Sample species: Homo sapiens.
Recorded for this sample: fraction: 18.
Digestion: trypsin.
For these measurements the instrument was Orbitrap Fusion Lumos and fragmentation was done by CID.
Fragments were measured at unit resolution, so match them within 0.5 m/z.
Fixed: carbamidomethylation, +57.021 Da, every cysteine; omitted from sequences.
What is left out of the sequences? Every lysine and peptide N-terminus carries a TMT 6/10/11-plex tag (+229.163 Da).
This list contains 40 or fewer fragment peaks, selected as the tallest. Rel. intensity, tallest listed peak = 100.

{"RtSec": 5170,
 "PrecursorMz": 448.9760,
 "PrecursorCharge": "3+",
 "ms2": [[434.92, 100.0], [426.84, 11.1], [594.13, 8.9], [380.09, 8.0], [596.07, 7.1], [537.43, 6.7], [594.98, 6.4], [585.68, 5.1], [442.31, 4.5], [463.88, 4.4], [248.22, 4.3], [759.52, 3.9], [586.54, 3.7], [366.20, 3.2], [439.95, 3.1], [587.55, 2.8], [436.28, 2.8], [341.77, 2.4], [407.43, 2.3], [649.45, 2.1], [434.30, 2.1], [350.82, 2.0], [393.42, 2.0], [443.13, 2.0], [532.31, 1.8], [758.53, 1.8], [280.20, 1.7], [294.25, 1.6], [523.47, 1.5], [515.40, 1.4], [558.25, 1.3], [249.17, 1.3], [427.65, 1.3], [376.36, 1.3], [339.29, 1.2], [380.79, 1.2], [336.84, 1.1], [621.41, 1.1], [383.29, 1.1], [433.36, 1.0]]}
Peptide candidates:
1. KLILFPR, 0.75
Measured neutral mass: 1343.906 Da
Fragment assignments: 380.09 is y6^2 | 537.43 is b5^2 | 463.88 is b4^2 | 407.43 is b3^2 | 350.82 is b2^2